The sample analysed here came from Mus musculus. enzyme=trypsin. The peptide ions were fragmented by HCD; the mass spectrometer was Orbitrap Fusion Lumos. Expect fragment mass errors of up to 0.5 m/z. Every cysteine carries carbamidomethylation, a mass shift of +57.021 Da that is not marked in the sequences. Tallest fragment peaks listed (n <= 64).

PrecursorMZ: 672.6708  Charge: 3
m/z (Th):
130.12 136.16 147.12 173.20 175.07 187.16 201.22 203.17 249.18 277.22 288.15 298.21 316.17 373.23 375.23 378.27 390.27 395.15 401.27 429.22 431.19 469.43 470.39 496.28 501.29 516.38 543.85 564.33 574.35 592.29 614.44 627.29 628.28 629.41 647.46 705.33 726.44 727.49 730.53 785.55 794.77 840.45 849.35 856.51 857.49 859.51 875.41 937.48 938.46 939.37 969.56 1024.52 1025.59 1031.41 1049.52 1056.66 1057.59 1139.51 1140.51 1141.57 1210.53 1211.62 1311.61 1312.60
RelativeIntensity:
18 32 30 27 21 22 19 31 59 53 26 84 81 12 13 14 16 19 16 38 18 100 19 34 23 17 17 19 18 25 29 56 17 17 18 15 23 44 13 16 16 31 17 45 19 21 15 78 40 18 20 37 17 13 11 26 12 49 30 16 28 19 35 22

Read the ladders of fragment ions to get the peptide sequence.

Given a precursor m/z of 672.6708 and a charge of 3+, the neutral mass equals 2014.991 Da.

Here is the y series, read from the C-terminus and starting from water plus a proton (19.018):
y1 147.12: +128.10 = K/Q
y3 395.15: +248.03 = a gap (could be F + T, or M(+15.99) + T, in either order)
y4 496.28: +101.13 = T
y5 627.29: +131.01 = M
y6 726.44: +99.15 = V
y7 840.45: +114.01 = N
y8 937.48: +97.03 = P
y9 1024.52: +87.04 = S
y10 1139.51: +114.99 = D
y11 1210.53: +71.02 = A
y12 1311.61: +101.08 = T
Final y -> MH+: 704.39 = an unassigned stretch

Reading from the N-terminal end, the b series starts at a proton (1.007):
b2 203.17: +202.16 = a gap (could be A + M, or D + S, or T + T, in either order)
b3 316.17: +113.00 = L/I
b4 429.22: +113.05 = L/I
b5 592.29: +163.07 = Y
b6 705.33: +113.04 = L/I

Partial sequence: <202.16>LLYLTADSPNVMT<248.03>(K/Q). Mass does not tell L from I, so L stands for either.

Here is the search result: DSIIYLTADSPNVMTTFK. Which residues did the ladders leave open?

The gap of 202.16 is DS, calculated 202.059.
The gap of 248.03 is TF, calculated 248.116.
The whole peptide comes to 2014.992 Da, against 2014.991 measured.

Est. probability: 99%
Peak annotations: {"469.43": "y8++", "298.21": "b3-H2O", "316.17": "b3", "937.48": "y8", "627.29": "y5", "1139.51": "y10", "938.46": "y8 iso1", "429.22": "b4", "1024.52": "y9", "1311.61": "y12", "496.28": "y4", "136.16": "Y immonium", "203.17": "b2", "840.45": "y7", "147.12": "y1", "1140.51": "y10 iso1", "1210.53": "y11", "288.15": "a3", "592.29": "b5", "726.44": "y6", "1312.60": "y12 iso1", "859.51": "b8-H2O", "175.07": "a2", "1211.62": "y11 iso1", "395.15": "y3", "564.33": "a5", "130.12": "y1-NH3", "647.46": "y12-H2O++", "574.35": "b5-H2O", "1025.59": "y9 iso1", "628.28": "y5 iso1", "785.55": "y14-H2O++", "794.77": "y14++", "401.27": "a4", "705.33": "b6", "378.27": "y3-NH3"}